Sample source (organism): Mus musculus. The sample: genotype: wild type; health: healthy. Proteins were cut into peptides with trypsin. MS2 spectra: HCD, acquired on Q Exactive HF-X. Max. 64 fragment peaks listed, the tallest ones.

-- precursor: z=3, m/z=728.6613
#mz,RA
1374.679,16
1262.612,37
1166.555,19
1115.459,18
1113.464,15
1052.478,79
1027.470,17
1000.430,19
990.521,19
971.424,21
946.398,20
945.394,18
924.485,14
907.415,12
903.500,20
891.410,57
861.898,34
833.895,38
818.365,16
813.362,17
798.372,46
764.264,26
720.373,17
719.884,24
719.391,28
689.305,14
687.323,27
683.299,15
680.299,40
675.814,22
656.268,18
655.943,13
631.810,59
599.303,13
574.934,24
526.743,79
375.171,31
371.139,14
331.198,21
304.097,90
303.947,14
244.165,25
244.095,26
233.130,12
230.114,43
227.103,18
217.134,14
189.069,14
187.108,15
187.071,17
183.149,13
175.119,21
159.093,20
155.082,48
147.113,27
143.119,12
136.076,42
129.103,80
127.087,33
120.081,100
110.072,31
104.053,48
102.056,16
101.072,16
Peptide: MGDVDAGFEPLPHEEEAQGR
Probability: 0.90
Modifications: none; Calculated mass: 2182.9589 Da; Precursor mass error: +1.4 ppm; Explained intensity: 45%; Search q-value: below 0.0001; Source protein: Hemicentin-2 (Hmcn2, A2AJ76); Neutral mass: 2182.962 Da; Order not fixed by the main ion series: M1-G2, G7-E9, P10-L11, P12-H13, E14-G19
Annotated peaks: 175.119 -> y1, 818.365 -> y7, 1052.478 -> y9, 526.743 -> y9 2+, 1262.612 -> y11, 631.810 -> y11 2+, 798.372 -> y14 2+, 833.895 -> y15 2+, 891.410 -> y16 2+, 189.069 -> b2, 304.097 -> b3, 687.323 -> y12-H2O 2+, 187.071 -> int(DA), 227.103 -> int(EP), 244.095 -> int(DAG), 101.072 -> Imm-Q, 102.056 -> Imm-E, 104.053 -> Imm-M, 110.072 -> Imm-H, 120.081 -> Imm-F